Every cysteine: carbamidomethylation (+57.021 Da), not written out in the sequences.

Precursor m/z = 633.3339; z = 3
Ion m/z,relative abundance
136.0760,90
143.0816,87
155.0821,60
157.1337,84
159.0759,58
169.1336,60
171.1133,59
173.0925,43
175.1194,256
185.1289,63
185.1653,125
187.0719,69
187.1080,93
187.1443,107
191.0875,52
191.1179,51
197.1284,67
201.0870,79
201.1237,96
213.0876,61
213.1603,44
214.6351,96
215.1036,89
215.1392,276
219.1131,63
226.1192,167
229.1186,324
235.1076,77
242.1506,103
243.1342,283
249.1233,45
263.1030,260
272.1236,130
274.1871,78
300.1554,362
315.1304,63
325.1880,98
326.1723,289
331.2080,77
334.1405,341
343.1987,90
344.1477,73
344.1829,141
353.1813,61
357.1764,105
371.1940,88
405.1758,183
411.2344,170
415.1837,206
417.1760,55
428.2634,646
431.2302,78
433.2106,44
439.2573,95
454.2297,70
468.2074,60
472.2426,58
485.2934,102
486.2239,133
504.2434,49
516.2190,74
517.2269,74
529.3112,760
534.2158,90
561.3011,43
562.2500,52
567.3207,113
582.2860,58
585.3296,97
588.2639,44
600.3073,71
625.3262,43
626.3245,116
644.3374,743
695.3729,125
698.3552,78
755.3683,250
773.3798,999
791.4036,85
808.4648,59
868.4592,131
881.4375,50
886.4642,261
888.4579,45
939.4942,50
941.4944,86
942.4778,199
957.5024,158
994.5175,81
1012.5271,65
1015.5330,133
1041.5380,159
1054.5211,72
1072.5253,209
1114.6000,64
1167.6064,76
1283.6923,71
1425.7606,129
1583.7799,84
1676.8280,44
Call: LETIQGAIDALEDTPGVR
Conf.: 99%
Other candidates: n/a
Modifications: none
Precursor error: +0.3 ppm
Share of listed intensity explained: 63%
Backbone bonds with an ion: 13 of 17
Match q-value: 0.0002
Organism: Streptomyces rimosus
Measured neutral mass: 1896.980 Da
Fragment assignments: 175.1194: y1 | 274.1871: y2 | 331.2080: y3 | 428.2634: y4 | 214.6351: y4++ | 529.3112: y5 | 644.3374: y6 | 773.3798: y7 | 886.4642: y8 | 957.5024: y9 | 1072.5253: y10 | 243.1342: b2 | 344.1829: b3 | 585.3296: b5 | 941.4944: b9 | 1012.5271: b10 | 411.2344: y4-NH3 | 626.3245: y6-H2O | 755.3683: y7-H2O | 868.4592: y8-H2O | 939.4942: y9-H2O | 1054.5211: y10-H2O | 1167.6064: y11-H2O | 326.1723: b3-H2O | 439.2573: b4-H2O | 567.3207: b5-H2O | 625.3262: b6-NH3 | 695.3729: b7-H2O | 808.4648: b8-H2O | 994.5175: b10-H2O | 215.1392: a2 | 155.0821: int. PG | 157.1337: int. AI-CO | 159.0759: int. DA-CO | 185.1289: int. AI | 187.0719: int. DA | 201.1237: int. ID-CO | 229.1186: int. ID | 242.1506: int. IQ | 300.1554: int. AID | 325.1880: int. TIQ-H2O | 343.1987: int. TIQ | 357.1764: int. GAID | 371.1940: int. AIDA | 472.2426: int. ETIQ

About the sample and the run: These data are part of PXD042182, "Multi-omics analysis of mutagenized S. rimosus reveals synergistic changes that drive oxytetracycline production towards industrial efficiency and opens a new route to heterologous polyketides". The sample was taken from Streptomyces rimosus subsp. rimosus. The sample: material: cells. Proteins were cut into peptides with trypsin. Acquired on Q Exactive HF. Processing: isotope clusters collapsed and converted to charge 1; other peaks left as measured.